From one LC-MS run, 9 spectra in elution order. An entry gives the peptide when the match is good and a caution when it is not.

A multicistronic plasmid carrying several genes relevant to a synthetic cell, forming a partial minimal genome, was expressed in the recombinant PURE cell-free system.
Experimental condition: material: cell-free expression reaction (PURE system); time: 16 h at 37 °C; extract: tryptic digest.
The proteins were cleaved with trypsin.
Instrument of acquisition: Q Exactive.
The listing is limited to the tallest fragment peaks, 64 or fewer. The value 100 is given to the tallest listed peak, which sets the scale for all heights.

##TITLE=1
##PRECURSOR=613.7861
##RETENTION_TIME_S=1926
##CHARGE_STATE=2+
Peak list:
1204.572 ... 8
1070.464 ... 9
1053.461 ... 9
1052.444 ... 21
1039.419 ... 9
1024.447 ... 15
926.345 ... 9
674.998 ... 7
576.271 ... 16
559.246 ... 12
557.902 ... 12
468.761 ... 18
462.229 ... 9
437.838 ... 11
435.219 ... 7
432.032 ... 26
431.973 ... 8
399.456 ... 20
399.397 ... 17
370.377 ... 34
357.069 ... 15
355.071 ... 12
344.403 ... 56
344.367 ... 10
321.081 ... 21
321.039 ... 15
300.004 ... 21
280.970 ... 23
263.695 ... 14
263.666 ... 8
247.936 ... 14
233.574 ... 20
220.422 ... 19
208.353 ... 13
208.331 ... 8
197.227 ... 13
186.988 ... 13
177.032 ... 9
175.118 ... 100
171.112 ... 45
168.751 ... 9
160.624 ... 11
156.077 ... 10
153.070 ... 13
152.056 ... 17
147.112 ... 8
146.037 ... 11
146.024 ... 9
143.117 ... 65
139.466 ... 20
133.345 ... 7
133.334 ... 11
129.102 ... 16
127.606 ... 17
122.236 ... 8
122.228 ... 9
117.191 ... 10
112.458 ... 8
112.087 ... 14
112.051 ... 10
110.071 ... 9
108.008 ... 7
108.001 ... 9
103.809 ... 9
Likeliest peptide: AVIESENSAER with a sodium ion in place of a proton (+21.982 Da) (unlocalised) (prob. 0.90)
From protein: Small ribosomal subunit protein bS1 (rpsA, P0AG69)
Peak annotations: 112.087: R-NH3 immonium, 143.117: a(2), 171.112: b(2), 175.118: y(1), 435.219: b(4), 462.229: y(4), 559.246: y(5)-NH3, 576.271: y(5), 926.345: y(8)-NH3, 1024.447: a(10), 1039.419: y(9)-NH3, 1052.444: b(10)

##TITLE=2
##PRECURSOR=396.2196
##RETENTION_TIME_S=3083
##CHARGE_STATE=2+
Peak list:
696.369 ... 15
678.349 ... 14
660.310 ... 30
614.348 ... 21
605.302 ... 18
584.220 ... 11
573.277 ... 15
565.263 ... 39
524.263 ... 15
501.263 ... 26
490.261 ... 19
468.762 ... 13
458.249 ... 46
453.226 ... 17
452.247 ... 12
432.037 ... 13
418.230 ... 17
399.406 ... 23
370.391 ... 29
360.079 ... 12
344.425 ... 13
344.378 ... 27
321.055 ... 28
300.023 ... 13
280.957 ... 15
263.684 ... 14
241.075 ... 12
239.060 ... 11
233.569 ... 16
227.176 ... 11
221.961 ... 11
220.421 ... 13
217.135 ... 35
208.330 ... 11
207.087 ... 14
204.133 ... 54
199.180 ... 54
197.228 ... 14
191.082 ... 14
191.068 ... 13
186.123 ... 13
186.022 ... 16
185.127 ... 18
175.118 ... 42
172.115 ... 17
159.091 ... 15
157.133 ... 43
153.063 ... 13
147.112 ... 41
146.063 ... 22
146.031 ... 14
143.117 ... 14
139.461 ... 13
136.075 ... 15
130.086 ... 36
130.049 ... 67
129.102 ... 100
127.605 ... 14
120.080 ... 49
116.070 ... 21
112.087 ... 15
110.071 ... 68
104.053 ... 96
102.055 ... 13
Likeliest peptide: ILM[+15.9949]VDGK (prob. 0.99)
Mods: oxidation on M3
Mass error: -1.6 ppm
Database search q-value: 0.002
From protein: Small ribosomal subunit protein uS7 (rpsG, P66607)
Peak annotations: 104.053: M immonium, 129.102: y(1)-H2O, 130.086: y(1)-NH3, 147.112: y(1), 186.123: y(2)-H2O, 199.180: a(2), 204.133: y(2), 227.176: b(2), 418.230: y(4), 501.263: y(5)-CH4SO, 565.263: y(5), 614.348: y(6)-CH4SO, 678.349: y(6)

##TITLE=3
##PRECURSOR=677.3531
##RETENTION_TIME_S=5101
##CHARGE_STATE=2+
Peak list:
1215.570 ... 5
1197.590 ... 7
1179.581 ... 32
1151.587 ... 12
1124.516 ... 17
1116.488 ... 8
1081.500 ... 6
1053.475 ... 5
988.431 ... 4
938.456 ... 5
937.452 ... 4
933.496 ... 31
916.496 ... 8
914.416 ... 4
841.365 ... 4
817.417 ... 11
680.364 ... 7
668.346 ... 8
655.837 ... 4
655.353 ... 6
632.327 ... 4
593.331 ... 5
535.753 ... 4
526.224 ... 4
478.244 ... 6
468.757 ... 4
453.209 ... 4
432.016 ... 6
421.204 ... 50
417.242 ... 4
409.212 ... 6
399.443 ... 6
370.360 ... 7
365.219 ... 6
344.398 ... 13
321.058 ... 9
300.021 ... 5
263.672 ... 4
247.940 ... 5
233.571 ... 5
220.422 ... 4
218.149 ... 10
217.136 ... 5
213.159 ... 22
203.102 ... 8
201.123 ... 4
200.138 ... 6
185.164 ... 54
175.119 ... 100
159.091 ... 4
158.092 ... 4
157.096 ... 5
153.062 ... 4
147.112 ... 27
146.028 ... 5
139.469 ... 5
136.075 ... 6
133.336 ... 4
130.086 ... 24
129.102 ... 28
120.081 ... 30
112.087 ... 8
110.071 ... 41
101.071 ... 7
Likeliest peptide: LVADSITSQLER plus a sodium ion in place of a proton (+21.982 Da), site not determined (prob. 0.90)
From protein: Small ribosomal subunit protein uS3 (rpsC, P0A7V5)
Peak annotations: 101.071: Q immonium, 112.087: R-NH3 immonium, 158.092: y(1)-NH3, 175.119: y(1), 185.164: a(2), 201.123: SI internal, 213.159: b(2), 417.242: y(3), 421.204: b(4), 535.753: y(9) 2+, 632.327: y(5), 668.346: parent-H2O 2+, 933.496: y(8), 937.452: b(9), 1053.475: y(9)-NH3, 1124.516: y(10)-NH3, 1151.587: a(11), 1179.581: b(11)

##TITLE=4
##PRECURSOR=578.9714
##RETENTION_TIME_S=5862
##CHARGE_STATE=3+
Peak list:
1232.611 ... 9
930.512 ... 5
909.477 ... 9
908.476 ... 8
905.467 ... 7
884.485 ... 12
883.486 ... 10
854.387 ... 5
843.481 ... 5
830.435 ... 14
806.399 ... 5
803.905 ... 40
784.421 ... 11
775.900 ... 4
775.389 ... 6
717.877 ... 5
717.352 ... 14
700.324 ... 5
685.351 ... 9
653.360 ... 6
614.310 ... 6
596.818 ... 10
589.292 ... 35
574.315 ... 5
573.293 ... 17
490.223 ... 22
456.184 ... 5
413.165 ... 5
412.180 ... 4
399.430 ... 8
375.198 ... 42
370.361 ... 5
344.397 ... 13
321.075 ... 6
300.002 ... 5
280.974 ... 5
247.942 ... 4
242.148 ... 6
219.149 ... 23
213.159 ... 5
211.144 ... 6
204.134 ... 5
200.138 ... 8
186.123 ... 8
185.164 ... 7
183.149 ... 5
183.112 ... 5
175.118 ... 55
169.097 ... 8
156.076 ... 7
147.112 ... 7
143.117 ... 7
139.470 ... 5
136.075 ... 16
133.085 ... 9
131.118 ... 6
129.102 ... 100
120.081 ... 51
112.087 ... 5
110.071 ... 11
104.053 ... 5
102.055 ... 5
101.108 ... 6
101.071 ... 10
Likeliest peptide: no reliable match

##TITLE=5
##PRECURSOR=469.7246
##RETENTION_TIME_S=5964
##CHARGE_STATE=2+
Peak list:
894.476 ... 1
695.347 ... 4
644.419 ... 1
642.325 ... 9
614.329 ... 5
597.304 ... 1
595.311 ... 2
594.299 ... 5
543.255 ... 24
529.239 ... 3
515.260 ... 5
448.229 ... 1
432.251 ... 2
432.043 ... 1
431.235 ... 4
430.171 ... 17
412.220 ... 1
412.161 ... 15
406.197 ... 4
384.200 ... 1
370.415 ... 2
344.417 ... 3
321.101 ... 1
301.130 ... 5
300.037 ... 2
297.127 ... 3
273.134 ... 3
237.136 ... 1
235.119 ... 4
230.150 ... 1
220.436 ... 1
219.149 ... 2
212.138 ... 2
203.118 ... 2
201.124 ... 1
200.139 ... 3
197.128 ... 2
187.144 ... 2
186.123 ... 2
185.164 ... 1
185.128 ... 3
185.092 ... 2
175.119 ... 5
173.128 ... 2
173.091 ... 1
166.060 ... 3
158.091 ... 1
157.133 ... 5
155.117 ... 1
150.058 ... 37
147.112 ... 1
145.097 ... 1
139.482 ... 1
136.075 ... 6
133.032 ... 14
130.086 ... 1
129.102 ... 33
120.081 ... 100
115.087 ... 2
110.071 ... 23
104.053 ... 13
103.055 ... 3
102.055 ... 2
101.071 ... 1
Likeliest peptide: HYEIVFM (prob. 0.95)
Mods: none
Mass error: -2.3 ppm
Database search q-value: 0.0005
From protein: Small ribosomal subunit protein bS6 (rpsF, P0A4D1)
Peak annotations: 102.055: E immonium, 104.053: M immonium, 110.071: H immonium, 120.081: F immonium, 136.075: Y immonium, 150.058: y(1), 273.134: a(2), 297.127: y(2), 301.130: b(2), 406.197: YEI internal, 412.161: b(3)-H2O, 430.171: b(3), 515.260: a(4), 543.255: b(4), 614.329: a(5), 642.325: b(5)

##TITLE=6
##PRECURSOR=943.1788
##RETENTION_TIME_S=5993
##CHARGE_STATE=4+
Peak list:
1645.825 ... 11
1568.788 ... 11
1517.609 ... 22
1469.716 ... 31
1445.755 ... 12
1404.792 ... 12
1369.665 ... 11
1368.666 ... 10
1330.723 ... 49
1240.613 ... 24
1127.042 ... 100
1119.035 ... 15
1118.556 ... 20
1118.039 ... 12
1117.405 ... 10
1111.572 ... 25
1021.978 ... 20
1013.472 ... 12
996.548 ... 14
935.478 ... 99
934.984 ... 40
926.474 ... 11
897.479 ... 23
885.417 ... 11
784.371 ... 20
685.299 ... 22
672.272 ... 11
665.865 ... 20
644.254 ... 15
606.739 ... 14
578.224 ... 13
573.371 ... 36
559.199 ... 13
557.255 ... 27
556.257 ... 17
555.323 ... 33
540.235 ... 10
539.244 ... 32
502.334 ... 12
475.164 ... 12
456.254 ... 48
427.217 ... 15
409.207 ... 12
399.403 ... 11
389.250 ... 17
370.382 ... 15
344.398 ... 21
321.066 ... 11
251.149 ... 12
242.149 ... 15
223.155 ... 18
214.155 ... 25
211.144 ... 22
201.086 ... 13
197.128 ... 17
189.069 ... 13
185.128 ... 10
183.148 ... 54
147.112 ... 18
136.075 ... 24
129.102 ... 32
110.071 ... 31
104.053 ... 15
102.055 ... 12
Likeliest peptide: HISC[+305.0682]QNEIGMVPISEEEVTQEDVENVVHTAK (prob. 0.85)
Mods: glutathionylation on C4
Mass error: -1.5 ppm
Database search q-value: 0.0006
From protein: Cell division protein FtsA (ftsA, P0ABH2)
Peak annotations: 102.055: E immonium, 104.053: M immonium, 110.071: H immonium, 129.102: y(1)-H2O, 147.112: y(1), 223.155: a(2), 251.149: b(2), 427.217: PISE internal, 456.254: y(4), 475.164: SEEE internal, 555.323: y(5), 556.257: PISEE internal, 559.199: b(7) 2+, 606.739: b(8)-H2O 2+, 644.254: b(9) 2+, 685.299: PISEEE internal, 897.479: y(8), 996.548: y(9), 1013.472: y(18)-NH3 2+, 1021.978: y(18) 2+, 1111.572: y(10), 1117.405: b(7), 1118.039: y(20)-H2O 2+, 1127.042: y(20) 2+, 1240.613: y(11), 1368.666: y(12), 1369.665: y(12) 13C, 1469.716: y(13), 1517.609: b(11), 1568.788: y(14)

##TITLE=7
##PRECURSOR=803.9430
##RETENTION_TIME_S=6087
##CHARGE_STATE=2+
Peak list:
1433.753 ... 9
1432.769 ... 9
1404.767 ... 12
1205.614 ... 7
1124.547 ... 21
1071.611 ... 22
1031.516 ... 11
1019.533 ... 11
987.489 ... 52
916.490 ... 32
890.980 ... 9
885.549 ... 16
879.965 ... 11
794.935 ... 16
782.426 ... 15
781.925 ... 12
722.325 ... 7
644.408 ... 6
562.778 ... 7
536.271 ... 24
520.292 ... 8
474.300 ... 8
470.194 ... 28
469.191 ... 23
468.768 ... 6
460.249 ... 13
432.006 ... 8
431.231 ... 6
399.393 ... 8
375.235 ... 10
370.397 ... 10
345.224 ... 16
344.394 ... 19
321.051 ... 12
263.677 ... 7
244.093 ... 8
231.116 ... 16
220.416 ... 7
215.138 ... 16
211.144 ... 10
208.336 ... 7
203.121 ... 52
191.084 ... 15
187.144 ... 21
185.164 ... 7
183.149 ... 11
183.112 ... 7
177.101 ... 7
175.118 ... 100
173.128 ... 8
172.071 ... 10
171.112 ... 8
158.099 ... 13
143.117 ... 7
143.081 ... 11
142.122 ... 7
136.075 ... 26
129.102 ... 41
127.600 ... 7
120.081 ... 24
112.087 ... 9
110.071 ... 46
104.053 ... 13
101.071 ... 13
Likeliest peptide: LTGLEGEQLGIVSLR, carrying a sodium ion in place of a proton (+21.982 Da) at an undetermined site (prob. 0.90)
From protein: Translation initiation factor IF-3 (infC, P0A709)
Peak annotations: 101.071: Q immonium, 112.087: R-NH3 immonium, 175.118: y(1), 187.144: a(2), 215.138: b(2), 375.235: y(3), 474.300: y(4), 536.271: b(5), 644.408: y(6), 722.325: b(7), 794.935: parent-H2O 2+, 885.549: y(8), 1071.611: y(10), 1205.614: y(11)-NH3, 1404.767: a(14), 1432.769: b(14)

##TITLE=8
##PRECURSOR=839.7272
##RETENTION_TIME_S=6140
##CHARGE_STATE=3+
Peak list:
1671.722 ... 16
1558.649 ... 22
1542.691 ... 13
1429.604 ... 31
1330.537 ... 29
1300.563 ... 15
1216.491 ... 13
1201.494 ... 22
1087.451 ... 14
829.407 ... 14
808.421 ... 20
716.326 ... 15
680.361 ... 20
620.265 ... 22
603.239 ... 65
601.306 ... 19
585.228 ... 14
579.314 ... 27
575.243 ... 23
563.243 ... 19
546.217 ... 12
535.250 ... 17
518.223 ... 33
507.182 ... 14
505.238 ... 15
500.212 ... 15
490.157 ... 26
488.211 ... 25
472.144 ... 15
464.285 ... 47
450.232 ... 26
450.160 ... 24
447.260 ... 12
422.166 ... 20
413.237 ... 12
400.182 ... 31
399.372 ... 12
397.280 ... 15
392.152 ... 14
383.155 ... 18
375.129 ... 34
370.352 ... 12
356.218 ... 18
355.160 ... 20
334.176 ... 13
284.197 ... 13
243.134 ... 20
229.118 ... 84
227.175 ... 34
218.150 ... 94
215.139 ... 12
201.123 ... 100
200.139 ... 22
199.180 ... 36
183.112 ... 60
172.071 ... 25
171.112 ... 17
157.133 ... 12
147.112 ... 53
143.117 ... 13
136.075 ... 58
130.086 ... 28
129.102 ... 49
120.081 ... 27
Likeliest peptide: IDGNYGIILEVNC[+305.0682]QTDFVAK (prob. 0.90)
Mods: glutathionylation on C13
Mass error: +1.4 ppm
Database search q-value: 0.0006
From protein: Elongation factor Ts (tsf, P0A6P3)
Peak annotations: 120.081: F immonium, 129.102: y(1)-H2O, 130.086: y(1)-NH3, 136.075: Y immonium, 143.117: GI-CO internal, 147.112: y(1), 171.112: GI internal, 172.071: GN internal, 199.180: II-CO internal, 200.139: y(2)-H2O, 201.123: a(2), 215.139: LE-CO internal, 218.150: y(2), 227.175: II internal, 229.118: b(2), 243.134: LE internal, 284.197: GII internal, 334.176: YGI internal, 356.218: ILE internal, 383.155: b(4)-NH3, 397.280: GIIL internal, 400.182: b(4), 447.260: y(4)-NH3, 450.160: DGNY internal, 464.285: y(4), 535.250: a(5), 546.217: b(5)-NH3, 563.243: b(5), 579.314: y(5), 603.239: b(6)-NH3, 620.265: b(6), 680.361: y(6), 716.326: b(7)-NH3, 808.421: y(7), 829.407: b(8)-NH3, 1216.491: y(8), 1330.537: y(9), 1429.604: y(10), 1558.649: y(11), 1671.722: y(12)

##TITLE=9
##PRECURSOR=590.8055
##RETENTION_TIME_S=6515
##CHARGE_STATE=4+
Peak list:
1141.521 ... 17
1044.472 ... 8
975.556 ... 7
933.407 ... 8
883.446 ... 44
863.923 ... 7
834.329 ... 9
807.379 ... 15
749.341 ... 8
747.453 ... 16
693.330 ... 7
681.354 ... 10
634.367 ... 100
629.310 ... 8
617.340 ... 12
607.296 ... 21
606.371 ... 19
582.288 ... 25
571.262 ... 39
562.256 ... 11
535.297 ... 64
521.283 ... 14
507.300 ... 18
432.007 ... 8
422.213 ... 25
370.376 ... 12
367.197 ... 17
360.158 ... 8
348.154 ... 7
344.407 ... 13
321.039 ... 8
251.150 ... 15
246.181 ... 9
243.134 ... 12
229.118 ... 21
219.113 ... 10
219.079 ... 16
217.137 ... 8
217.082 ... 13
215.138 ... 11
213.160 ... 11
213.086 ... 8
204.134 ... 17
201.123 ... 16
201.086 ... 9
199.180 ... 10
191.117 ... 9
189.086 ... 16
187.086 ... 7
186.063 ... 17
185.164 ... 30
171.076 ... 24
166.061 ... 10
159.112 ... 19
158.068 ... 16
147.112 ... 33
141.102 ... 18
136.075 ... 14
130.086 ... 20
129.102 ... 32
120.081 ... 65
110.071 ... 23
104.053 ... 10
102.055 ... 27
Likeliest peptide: LHNGLVIVEMLPPIDVSQYGK plus a calcium ion in place of two protons (+37.947 Da), site not determined (prob. 0.90)
From protein: 1-acyl-sn-glycerol-3-phosphate acyltransferase (plsC, P26647)
Peak annotations: 102.055: E immonium, 104.053: M immonium, 110.071: H immonium, 129.102: y(1)-H2O, 130.086: y(1)-NH3, 136.075: Y immonium, 147.112: y(1), 185.164: LV-CO internal, 201.123: VE-CO internal, 204.134: y(2), 213.160: LV internal, 229.118: VE internal, 251.150: b(2), 360.158: VEM internal, 367.197: y(3), 422.213: b(4), 507.300: a(5), 535.297: b(5), 562.256: y(10)-H2O 2+, 571.262: y(10) 2+, 582.288: y(5), 606.371: a(6), 617.340: b(6)-NH3, 634.367: b(6), 681.354: y(6), 693.330: y(12) 2+, 747.453: b(7), 749.341: y(13)-NH3 2+, 807.379: y(14) 2+, 834.329: y(7), 863.923: y(15) 2+, 975.556: b(9), 1044.472: y(9), 1141.521: y(10)